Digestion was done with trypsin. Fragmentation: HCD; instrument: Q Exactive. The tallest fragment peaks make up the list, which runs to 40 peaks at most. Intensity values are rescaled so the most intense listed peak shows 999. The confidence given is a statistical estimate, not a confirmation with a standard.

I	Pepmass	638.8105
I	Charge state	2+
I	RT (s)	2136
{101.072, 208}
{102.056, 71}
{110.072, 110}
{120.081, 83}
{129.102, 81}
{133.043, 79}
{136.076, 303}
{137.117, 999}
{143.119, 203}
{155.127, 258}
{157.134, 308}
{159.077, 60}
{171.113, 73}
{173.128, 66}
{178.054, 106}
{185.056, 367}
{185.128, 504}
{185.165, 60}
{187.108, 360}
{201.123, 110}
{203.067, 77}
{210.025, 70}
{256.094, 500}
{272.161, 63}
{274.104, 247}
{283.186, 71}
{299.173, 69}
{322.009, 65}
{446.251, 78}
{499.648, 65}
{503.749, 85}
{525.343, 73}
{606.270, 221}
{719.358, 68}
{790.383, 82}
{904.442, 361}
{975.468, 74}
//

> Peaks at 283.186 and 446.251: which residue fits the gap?
They sit 163.065 apart, and that matches tyrosine (Y) (residue mass 163.063).

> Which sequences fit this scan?
DSAVNAIC(+57.02)YGAK(+8.01)
Assignment confidence: confident, 99%
Lower-ranked matches: none found

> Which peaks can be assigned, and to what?
133.043: immonium C(cam)
136.076: immonium Y
137.117: y1-H2O
155.127: y1
185.056: b2-H2O
203.067: b2
256.094: b3-H2O
274.104: b3
283.186: y3
299.173: NAI internal
446.251: y4
606.270: y5
719.358: y6
904.442: y8